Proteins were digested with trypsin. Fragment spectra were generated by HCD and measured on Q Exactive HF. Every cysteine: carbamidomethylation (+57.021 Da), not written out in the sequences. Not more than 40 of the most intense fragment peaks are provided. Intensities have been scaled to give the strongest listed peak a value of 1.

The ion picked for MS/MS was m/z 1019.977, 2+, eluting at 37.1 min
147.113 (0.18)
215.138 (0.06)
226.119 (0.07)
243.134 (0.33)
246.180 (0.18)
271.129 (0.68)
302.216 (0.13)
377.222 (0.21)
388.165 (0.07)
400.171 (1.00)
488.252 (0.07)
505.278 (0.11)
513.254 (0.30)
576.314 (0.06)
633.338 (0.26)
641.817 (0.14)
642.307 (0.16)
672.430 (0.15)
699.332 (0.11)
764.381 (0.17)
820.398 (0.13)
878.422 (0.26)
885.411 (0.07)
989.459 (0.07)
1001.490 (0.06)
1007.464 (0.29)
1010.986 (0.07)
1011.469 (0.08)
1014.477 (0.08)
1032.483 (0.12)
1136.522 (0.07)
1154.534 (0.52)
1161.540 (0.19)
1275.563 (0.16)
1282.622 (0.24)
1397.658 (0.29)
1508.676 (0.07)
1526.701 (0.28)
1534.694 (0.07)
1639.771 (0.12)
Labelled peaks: {"147.11": "y1 +K", "246.18": "y2 +V", "377.22": "y3 +M", "505.28": "y4 +Q", "576.31": "y5 +A", "633.34": "y6 +G", "764.38": "y7 +M", "878.42": "y8 +N", "1007.46": "y9 +E", "1154.53": "y10 +F", "1282.62": "y11 +K", "641.82": "y11^2", "1397.66": "y12 +D", "699.33": "y12^2", "1526.70": "y13 +E", "1639.77": "y14 +L", "820.40": "y14^2", "271.13": "b2 +[Formyl]-EI", "400.17": "b3 +E", "513.25": "b4 +L", "642.31": "b5 +E", "885.41": "b7 +DK", "1032.48": "b8 +F", "1161.54": "b9 +E", "1275.56": "b10 +N", "1534.69": "b13 +MGA", "488.25": "y4-17", "989.46": "y9-18", "1136.52": "y10-18", "1508.68": "y13-18", "1014.48": "b8-18", "243.13": "a2", "1010.99": "precursor-18^2", "1011.47": "precursor-17^2", "388.17": "int MGAQ"}
Leading candidate: [Formyl]-EIELEDKFENMGAQMVK
Est. probability: 90%
Molecular formula: C87H139N21O31S2
Theoretical neutral mass: 2037.9387 Da
Share of listed intensity explained: 94%
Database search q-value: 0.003
Observed mass: 2037.939 Da
Residues whose order the peaks leave open: E1-I2